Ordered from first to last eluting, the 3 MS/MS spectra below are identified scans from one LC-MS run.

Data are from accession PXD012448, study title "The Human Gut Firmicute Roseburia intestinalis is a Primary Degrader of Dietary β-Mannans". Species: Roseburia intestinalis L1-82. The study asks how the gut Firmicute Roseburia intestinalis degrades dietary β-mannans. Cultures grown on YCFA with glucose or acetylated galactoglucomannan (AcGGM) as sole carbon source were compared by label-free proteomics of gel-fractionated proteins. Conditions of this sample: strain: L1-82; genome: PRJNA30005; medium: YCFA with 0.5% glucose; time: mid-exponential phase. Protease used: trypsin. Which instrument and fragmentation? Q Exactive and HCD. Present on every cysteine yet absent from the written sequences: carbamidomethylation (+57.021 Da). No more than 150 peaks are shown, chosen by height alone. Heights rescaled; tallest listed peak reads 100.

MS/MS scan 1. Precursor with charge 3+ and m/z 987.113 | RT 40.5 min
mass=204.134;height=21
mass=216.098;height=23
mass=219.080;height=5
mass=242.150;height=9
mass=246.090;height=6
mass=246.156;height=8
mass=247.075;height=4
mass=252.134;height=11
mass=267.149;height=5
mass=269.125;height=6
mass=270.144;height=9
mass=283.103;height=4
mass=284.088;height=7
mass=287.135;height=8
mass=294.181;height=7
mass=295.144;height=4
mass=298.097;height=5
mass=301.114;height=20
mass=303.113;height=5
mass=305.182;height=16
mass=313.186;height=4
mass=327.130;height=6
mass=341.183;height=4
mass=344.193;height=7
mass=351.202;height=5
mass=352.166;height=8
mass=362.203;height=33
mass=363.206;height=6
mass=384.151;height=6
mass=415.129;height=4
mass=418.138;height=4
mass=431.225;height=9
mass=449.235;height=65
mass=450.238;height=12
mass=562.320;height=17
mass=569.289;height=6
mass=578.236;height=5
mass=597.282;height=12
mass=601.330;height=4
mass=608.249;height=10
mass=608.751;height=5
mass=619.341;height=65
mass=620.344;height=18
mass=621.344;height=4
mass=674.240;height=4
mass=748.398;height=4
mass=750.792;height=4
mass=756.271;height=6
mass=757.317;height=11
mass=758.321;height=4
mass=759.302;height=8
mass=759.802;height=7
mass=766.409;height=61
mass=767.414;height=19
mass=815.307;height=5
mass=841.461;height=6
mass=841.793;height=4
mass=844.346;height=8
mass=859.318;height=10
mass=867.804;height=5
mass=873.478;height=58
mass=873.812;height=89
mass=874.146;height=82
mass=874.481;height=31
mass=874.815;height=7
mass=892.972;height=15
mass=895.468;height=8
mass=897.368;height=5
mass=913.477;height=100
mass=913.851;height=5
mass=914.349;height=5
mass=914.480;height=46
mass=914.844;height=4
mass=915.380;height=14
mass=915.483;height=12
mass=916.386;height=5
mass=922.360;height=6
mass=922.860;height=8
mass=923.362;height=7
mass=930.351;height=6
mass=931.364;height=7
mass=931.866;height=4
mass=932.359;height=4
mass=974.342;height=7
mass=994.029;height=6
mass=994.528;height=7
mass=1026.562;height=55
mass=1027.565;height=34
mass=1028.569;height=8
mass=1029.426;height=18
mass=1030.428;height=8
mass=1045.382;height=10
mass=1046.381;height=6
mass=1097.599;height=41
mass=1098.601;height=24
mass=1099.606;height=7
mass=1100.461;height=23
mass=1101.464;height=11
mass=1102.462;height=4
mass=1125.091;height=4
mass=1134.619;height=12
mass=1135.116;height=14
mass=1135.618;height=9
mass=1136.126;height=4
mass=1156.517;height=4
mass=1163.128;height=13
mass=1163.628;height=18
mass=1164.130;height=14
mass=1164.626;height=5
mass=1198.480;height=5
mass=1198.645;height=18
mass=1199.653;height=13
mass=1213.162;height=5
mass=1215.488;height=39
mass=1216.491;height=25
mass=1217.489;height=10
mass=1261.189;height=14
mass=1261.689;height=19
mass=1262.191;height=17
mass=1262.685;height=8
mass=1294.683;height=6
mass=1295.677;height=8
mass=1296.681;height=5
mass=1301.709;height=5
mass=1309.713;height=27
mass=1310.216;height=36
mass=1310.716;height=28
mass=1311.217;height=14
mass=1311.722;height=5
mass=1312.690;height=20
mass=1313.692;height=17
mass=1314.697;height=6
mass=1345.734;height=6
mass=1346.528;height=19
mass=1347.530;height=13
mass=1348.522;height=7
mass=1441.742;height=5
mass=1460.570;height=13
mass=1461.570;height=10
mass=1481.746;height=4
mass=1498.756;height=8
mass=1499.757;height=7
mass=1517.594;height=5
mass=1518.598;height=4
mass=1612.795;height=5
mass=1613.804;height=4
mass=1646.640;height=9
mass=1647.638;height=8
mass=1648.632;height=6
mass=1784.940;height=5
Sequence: GIASMHCSANADMNGENTAIFFGLSGTGK selected as M+1
Posterior probability: 99%
Chemical formula: C123H192N36O43S3; Cleavages seen: 23 of 28; Protein match: Phosphoenolpyruvate carboxykinase (ATP) (pckA, C7GDF5); Location: 220-248; Taxon: Roseburia intestinalis
Assigned peaks: 204.134 is y2; 216.098 is int(NT); 219.080 is int(SM); 242.150 is b3; 246.090 is int(MN); 247.075 is int(DM); 267.149 is int(FF-CO); 269.125 is int(NTA-H2O); 287.135 is int(NTA); 295.144 is int(FF); 298.097 is int(HC); 301.114 is int(NAD); 303.113 is int(MNG); 305.182 is y3; 344.193 is y4-H2O; 352.166 is int(FFG); 362.203 is y4; 363.206 is y4 iso1; 418.138 is int(DMNG); 431.225 is y5-H2O; 449.235 is y5; 450.238 is y5 iso1; 562.320 is y6; 569.289 is a6; 597.282 is b6; 601.330 is y7-H2O; 608.249 is b12²⁺; 608.751 is b12²⁺ iso1; 619.341 is y7; 620.344 is y7 iso1; 621.344 is y7 iso2; 748.398 is y8-H2O; 750.792 is b15-NH3²⁺; 757.317 is b7; 758.321 is b7 iso1; 759.302 is b15²⁺; 759.802 is b15²⁺ iso1; 766.409 is y8; 767.414 is y8 iso1; 815.307 is b16-NH3²⁺; 844.346 is b8; 895.468 is y9-H2O; 897.368 is b9-H2O; 913.477 is y9; 914.480 is y9 iso1; 915.380 is b9; 915.483 is y9 iso2; 916.386 is b9 iso1; 922.360 is b18-H2O²⁺; 922.860 is b18-NH3²⁺; 923.362 is b18-NH3²⁺ iso1; 931.364 is b18²⁺; 931.866 is b18²⁺ iso1; 1026.562 is y10; 1027.565 is y10 iso1; 1028.569 is y10 iso2; 1029.426 is b10; 1030.428 is b10 iso1; 1097.599 is y11; 1098.601 is y11 iso1; 1099.606 is y11 iso2; 1100.461 is b11; 1101.464 is b11 iso1; 1102.462 is b11 iso2; 1198.645 is y12; 1199.653 is y12 iso1; 1215.488 is b12; 1216.491 is b12 iso1; 1217.489 is b12 iso2; 1294.683 is y13-H2O; 1295.677 is y13-H2O iso1; 1296.681 is y13-H2O iso2; 1312.690 is y13; 1313.692 is y13 iso1; 1314.697 is y13 iso2; 1346.528 is b13; 1347.530 is b13 iso1; 1348.522 is b13 iso2; 1441.742 is y14; 1460.570 is b14; 1461.570 is b14 iso1; 1498.756 is y15; 1499.757 is y15 iso1; 1517.594 is b15; 1518.598 is b15 iso1; 1612.795 is y16; 1613.804 is y16 iso1; 1646.640 is b16; 1647.638 is b16 iso1; 1648.632 is b16 iso2

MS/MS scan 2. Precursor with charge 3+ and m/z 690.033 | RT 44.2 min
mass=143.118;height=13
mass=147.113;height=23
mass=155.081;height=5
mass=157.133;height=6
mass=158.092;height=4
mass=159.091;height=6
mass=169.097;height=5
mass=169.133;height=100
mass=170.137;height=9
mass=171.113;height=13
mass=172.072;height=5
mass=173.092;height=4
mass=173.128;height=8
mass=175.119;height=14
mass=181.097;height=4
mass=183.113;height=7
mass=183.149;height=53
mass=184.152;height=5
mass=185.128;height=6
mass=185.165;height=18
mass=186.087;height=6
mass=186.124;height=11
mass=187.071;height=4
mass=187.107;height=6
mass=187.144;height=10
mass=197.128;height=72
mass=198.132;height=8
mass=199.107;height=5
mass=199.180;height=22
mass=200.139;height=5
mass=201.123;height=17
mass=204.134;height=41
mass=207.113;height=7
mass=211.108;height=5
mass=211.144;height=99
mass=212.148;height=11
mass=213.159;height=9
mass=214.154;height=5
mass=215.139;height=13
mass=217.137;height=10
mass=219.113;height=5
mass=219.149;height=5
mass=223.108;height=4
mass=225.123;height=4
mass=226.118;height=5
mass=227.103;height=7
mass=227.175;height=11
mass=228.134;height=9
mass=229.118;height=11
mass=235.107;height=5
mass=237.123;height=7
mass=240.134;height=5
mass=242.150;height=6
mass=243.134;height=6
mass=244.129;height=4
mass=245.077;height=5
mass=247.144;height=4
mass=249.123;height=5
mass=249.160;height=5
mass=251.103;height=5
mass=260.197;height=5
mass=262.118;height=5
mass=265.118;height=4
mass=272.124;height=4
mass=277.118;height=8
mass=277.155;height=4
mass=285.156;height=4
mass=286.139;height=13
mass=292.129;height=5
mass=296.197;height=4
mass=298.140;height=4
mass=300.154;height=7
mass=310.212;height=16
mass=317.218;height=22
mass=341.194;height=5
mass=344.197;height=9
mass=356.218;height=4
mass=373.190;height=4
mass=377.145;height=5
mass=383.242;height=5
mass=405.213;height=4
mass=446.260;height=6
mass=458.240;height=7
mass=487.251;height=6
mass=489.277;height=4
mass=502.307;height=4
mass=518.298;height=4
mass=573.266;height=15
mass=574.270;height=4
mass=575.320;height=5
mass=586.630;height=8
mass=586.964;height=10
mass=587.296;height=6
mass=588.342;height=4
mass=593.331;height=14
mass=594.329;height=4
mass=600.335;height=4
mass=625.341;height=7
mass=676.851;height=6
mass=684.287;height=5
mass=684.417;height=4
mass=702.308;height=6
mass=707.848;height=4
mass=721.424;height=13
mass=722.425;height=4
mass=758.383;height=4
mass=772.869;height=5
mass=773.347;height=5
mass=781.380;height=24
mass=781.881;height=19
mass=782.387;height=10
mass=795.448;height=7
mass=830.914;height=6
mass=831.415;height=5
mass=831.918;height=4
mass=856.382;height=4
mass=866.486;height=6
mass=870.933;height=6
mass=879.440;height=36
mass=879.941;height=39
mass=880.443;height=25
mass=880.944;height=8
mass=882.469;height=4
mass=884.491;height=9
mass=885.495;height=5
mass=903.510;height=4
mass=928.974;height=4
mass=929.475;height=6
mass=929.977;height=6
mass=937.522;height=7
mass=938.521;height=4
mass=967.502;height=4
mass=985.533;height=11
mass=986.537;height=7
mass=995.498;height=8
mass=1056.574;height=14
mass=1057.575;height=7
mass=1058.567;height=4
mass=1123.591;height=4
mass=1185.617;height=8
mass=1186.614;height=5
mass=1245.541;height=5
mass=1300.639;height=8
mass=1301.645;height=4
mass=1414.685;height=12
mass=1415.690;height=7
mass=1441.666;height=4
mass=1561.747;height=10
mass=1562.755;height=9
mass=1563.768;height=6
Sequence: LPVPVFNDEATYKFEIGK selected as M+1
Posterior probability: 99%
Chemical formula: C98H147N21O28; Cleavages seen: 16 of 17; Protein match: 1-deoxy-D-xylulose-5-phosphate synthase (dxs_1, C7GFA2); Location: 168-185; Taxon: Roseburia intestinalis
Assigned peaks: 147.113 is y1; 183.149 is a2; 184.152 is a2 iso1; 186.124 is y2-H2O; 187.107 is y2-NH3; 204.134 is y2; 211.144 is b2; 212.148 is b2 iso1; 296.197 is int(VPV); 300.154 is int(EIG); 310.212 is b3; 317.218 is y3; 344.197 is int(PVF); 377.145 is int(FND); 405.213 is int(KFE); 446.260 is y4; 458.240 is int(PVFN); 518.298 is int(KFEI); 573.266 is int(PVFND); 574.270 is int(PVFND) iso1; 575.320 is y5-H2O; 586.630 is y15³⁺; 586.964 is y15³⁺ iso1; 587.296 is y15³⁺ iso2; 593.331 is y5; 594.329 is y5 iso1; 702.308 is int(PVFNDE); 707.848 is y12²⁺; 721.424 is y6; 722.425 is y6 iso1; 772.869 is y13-NH3²⁺; 781.380 is y13²⁺; 781.881 is y13²⁺ iso1; 782.387 is y13²⁺ iso2; 830.914 is y14²⁺; 831.415 is y14²⁺ iso1; 831.918 is y14²⁺ iso2; 870.933 is y15-NH3²⁺; 879.440 is y15²⁺; 879.941 is y15²⁺ iso1; 880.443 is y15²⁺ iso2; 880.944 is y15²⁺ iso3; 882.469 is b8; 884.491 is y7; 885.495 is y7 iso1; 928.974 is y16²⁺; 929.475 is y16²⁺ iso1; 929.977 is y16²⁺ iso2; 985.533 is y8; 986.537 is y8 iso1; 1056.574 is y9; 1057.575 is y9 iso1; 1185.617 is y10; 1186.614 is y10 iso1; 1300.639 is y11; 1301.645 is y11 iso1; 1414.685 is y12; 1415.690 is y12 iso1; 1561.747 is y13; 1562.755 is y13 iso1; 1563.768 is y13 iso2

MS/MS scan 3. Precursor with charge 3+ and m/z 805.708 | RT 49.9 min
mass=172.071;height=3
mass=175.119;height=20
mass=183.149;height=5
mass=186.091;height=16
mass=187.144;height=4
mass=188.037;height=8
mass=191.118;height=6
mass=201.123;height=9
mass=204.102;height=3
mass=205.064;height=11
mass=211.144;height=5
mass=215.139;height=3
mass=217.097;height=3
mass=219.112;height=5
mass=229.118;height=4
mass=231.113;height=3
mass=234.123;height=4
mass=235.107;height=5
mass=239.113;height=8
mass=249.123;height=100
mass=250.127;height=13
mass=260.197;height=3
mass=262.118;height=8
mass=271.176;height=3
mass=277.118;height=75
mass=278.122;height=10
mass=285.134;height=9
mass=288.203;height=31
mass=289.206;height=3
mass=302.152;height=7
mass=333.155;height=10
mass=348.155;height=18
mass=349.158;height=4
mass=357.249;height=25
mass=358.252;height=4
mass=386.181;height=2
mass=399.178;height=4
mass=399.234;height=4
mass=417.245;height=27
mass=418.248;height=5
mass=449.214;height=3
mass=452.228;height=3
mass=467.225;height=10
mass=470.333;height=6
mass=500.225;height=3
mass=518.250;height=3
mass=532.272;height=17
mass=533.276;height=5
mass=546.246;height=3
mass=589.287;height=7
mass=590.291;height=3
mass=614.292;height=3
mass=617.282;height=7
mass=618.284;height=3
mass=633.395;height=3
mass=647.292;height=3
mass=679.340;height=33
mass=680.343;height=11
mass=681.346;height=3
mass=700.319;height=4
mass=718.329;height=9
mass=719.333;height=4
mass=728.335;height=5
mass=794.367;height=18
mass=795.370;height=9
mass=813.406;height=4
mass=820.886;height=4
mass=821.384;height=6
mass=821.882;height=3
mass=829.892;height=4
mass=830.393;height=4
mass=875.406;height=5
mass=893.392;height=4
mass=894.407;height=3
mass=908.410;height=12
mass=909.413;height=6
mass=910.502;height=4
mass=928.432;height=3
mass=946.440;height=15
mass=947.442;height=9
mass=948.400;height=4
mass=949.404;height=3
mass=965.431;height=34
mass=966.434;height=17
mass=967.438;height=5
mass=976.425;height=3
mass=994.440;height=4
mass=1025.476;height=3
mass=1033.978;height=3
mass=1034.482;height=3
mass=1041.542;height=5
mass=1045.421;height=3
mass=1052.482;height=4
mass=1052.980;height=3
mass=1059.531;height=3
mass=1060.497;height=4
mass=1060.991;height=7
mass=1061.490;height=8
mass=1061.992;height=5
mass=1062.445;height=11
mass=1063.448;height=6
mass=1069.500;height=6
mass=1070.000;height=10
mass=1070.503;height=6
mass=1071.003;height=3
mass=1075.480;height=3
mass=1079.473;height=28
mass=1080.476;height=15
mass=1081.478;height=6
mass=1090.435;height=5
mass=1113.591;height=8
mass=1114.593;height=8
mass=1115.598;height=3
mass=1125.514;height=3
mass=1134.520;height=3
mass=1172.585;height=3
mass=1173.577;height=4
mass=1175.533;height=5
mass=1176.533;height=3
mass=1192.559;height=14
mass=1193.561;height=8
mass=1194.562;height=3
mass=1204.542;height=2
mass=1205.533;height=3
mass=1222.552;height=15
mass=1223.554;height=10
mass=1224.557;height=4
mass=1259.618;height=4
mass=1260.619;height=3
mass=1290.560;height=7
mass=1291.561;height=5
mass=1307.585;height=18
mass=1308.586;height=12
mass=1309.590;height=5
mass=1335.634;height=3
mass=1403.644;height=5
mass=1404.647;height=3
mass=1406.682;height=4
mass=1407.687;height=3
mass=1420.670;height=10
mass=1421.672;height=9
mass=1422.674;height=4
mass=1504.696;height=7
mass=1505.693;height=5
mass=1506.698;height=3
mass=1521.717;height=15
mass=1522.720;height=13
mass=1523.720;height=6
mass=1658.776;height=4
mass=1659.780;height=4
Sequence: FEAFNFHTIDINGNDFDEIR selected as M+1
Posterior probability: 99%
Chemical formula: C109H152N28O35; Cleavages seen: 16 of 19; Protein match: Transketolase 1 (tktA, C7GFA3); Location: 197-216; Taxon: Roseburia intestinalis
Assigned peaks: 172.071 is int(NG); 175.119 is y1; 187.144 is int(TI-CO); 191.118 is int(AF-CO); 201.123 is int(ID-CO); 215.139 is int(TI); 219.112 is int(AF); 229.118 is int(ID); 234.123 is int(FN-CO); 239.113 is int(HT); 249.123 is a2; 250.127 is a2 iso1; 262.118 is int(FN); 271.176 is y2-NH3; 277.118 is b2; 278.122 is b2 iso1; 285.134 is int(FH); 288.203 is y2; 289.206 is y2 iso1; 333.155 is int(AFN); 348.155 is b3; 349.158 is b3 iso1; 386.181 is int(FHT); 399.178 is int(NFH); 399.234 is y3-H2O; 417.245 is y3; 418.248 is y3 iso1; 467.225 is int(HTID); 500.225 is int(NFHT); 532.272 is y4; 533.276 is y4 iso1; 546.246 is int(FNFH); 679.340 is y5; 680.343 is y5 iso1; 681.346 is y5 iso2; 794.367 is y6; 795.370 is y6 iso1; 820.886 is y14-H2O²⁺; 821.384 is y14-NH3²⁺; 821.882 is y14-NH3²⁺ iso1; 829.892 is y14²⁺; 830.393 is y14²⁺ iso1; 893.392 is b7; 908.410 is y7; 909.413 is y7 iso1; 948.400 is y8-NH3; 949.404 is y8-NH3 iso1; 965.431 is y8; 966.434 is y8 iso1; 967.438 is y8 iso2; 976.425 is b8-H2O; 994.440 is b8; 1025.476 is y17-NH3²⁺; 1033.978 is y17²⁺; 1034.482 is y17²⁺ iso1; 1060.497 is y18-H2O²⁺; 1060.991 is y18-NH3²⁺; 1061.490 is y18-NH3²⁺ iso1; 1061.992 is y18-NH3²⁺ iso2; 1062.445 is y9-NH3; 1063.448 is y9-NH3 iso1; 1069.500 is y18²⁺; 1070.000 is y18²⁺ iso1; 1070.503 is y18²⁺ iso2; 1071.003 is y18²⁺ iso3; 1079.473 is y9; 1080.476 is y9 iso1; 1081.478 is y9 iso2; 1175.533 is y10-NH3; 1176.533 is y10-NH3 iso1; 1192.559 is y10; 1193.561 is y10 iso1; 1194.562 is a10; 1204.542 is b10-H2O; 1205.533 is b10-NH3; 1222.552 is b10; 1223.554 is b10 iso1; 1224.557 is b10 iso2; 1290.560 is y11-NH3; 1291.561 is y11-NH3 iso1; 1307.585 is y11; 1308.586 is y11 iso1; 1309.590 is y11 iso2; 1335.634 is b11; 1403.644 is y12-NH3; 1404.647 is y12-NH3 iso1; 1420.670 is y12; 1421.672 is y12 iso1; 1422.674 is y12 iso2; 1504.696 is y13-NH3; 1505.693 is y13-NH3 iso1; 1506.698 is y13-NH3 iso2; 1521.717 is y13; 1522.720 is y13 iso1; 1523.720 is y13 iso2; 1658.776 is y14; 1659.780 is y14 iso1